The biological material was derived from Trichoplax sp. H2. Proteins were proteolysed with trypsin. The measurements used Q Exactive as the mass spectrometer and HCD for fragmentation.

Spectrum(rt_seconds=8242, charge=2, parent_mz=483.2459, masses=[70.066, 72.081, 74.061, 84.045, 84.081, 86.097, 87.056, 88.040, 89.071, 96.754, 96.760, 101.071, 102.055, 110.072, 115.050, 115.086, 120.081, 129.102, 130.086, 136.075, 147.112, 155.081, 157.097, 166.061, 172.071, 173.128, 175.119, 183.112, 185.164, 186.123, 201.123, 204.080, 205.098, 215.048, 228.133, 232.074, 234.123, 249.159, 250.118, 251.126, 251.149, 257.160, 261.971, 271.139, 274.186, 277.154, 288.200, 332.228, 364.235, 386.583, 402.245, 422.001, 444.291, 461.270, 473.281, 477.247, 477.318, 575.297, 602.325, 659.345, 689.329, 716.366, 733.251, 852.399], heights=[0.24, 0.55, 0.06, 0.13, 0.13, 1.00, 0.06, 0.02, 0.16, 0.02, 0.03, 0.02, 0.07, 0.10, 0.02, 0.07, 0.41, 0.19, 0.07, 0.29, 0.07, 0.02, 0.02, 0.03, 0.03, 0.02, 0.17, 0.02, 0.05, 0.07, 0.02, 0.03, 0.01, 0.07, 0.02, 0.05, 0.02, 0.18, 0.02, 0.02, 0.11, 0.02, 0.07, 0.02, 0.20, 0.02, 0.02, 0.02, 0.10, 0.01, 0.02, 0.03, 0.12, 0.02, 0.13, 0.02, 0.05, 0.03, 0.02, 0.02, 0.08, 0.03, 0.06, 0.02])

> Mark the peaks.
y1	175.119
y2	274.186
y4	575.297
y5	689.329
y6	852.399
b2	277.154
y2-NH3	257.160
a2	249.159
immonium V	72.081
immonium L/I	86.097
immonium N	87.056
immonium D	88.040
immonium Y	136.075

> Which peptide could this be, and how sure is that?
- IYNWDVR, high
Looks chimeric with: IHILPGTGGEAQVR (3+, m/z 483.27): b2 251.149, b3 364.235, y3 402.245, y4 473.281, b4 477.318, y5 602.325, y6 659.345, y7 716.366